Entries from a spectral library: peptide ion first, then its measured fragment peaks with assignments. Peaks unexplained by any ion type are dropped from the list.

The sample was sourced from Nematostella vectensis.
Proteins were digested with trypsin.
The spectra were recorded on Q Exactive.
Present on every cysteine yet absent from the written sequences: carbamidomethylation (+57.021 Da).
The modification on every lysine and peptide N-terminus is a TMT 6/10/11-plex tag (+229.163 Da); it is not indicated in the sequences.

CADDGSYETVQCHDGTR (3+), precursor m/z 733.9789
101.071,"60" "immonium Q"
102.055,"159" "immonium E"
110.071,"92" "immonium H"
112.087,"16" "immonium R-NH3"
133.043,"18" "immonium C(cam)"
136.075,"999" "immonium Y"
158.092,"26" "y1-NH3"
173.128,"80" "int(TV-CO)"
175.118,"109" "y1"
201.123,"24" "int(TV)"
213.086,"65" "int(ET-H2O)"
223.107,"35" "int(SY-CO)"
228.133,"24" "int(VQ)"
230.169,"47" "whole tag"
231.097,"19" "int(ET)"
251.101,"15" "int(SY)"
253.092,"25" "int(HD)"
276.165,"13" "y2"
293.112,"75" "int(YE)"
298.095,"34" "int(CH)"
333.187,"438" "y3"
362.204,"18" "a1"
376.149,"41" "int(YET-H2O)"
390.199,"62" "b1"
394.159,"15" "int(YET)"
413.122,"17" "int(CHD)"
448.213,"108" "y4"
461.236,"51" "b2"
568.244,"15" "y5-NH3"
576.262,"126" "b3"
585.271,"148" "y5"
691.289,"156" "b4"
728.272,"28" "y6-NH3"
745.301,"199" "y6"
748.310,"139" "b5"
807.347,"95" "a6"
817.331,"231" "b6-H2O"
835.342,"380" "b6"
855.349,"85" "y7-H2O"
856.333,"75" "y7-NH3"
873.360,"191" "y7"
970.409,"47" "a7"
972.427,"109" "y8"
980.394,"52" "b7-H2O"
998.404,"113" "b7"
1056.453,"14" "y9-NH3"
1073.475,"106" "y9"
1099.451,"18" "a8"
1109.436,"13" "b8-H2O"
1127.446,"81" "b8"
1202.517,"46" "y10"
1210.483,"59" "b9-H2O"
1228.494,"47" "b9"
Posterior probability: 0.99

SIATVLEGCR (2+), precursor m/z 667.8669
102.055,"59" "immonium E"
112.087,"177" "immonium R-NH3"
133.043,"133" "immonium C(cam)"
158.092,"282" "y1-NH3"
175.118,"900" "y1"
218.059,"131" "int(GC)"
230.169,"999" "whole tag"
289.206,"157" "a1"
317.201,"516" "b1"
318.122,"160" "y2-NH3"
375.143,"211" "y3-NH3"
392.170,"706" "y3"
402.290,"175" "a2"
430.285,"273" "b2"
501.322,"245" "b3"
504.185,"69" "y4-NH3"
521.213,"78" "y4"
584.359,"142" "b4-H2O"
602.369,"518" "b4"
617.270,"68" "y5-NH3"
634.295,"107" "y5"
673.442,"83" "a5"
683.426,"198" "b5-H2O"
701.437,"566" "b5"
733.363,"103" "y6"
814.520,"337" "b6"
834.409,"163" "y7"
905.448,"365" "y8"
943.562,"269" "b7"
1000.582,"78" "b8"
1018.531,"257" "y9"
Posterior probability: 0.99